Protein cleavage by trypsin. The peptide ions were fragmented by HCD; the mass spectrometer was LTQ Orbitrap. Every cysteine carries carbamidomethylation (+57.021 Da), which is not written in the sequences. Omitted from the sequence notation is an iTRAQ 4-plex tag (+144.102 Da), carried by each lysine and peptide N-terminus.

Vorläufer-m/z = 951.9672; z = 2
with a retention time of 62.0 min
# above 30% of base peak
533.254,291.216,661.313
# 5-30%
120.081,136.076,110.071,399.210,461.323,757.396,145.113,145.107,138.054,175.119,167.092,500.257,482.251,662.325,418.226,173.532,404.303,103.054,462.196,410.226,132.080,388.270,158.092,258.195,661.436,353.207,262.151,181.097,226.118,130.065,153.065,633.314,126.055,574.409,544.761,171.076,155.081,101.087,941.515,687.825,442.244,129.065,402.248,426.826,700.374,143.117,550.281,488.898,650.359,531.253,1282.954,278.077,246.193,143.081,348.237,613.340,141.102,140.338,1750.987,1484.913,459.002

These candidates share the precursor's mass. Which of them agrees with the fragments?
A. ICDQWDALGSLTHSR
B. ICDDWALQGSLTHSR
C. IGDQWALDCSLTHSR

The answer is A. Series b and y, matched ions: 12 for A, 10 for B and 8 for C.

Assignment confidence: 99%
Explained peaks: 110.07 [immonium H], 158.09 [y1-NH3], 175.12 [y1], 258.20 [b1], 262.15 [y2], 399.21 [y3], 418.23 [b2], 482.25 [y4-H2O], 500.26 [y4], 533.25 [b3], 613.34 [y5], 633.31 [a4], 661.31 [b4], 700.37 [y6], 757.40 [y7], 941.52 [y9]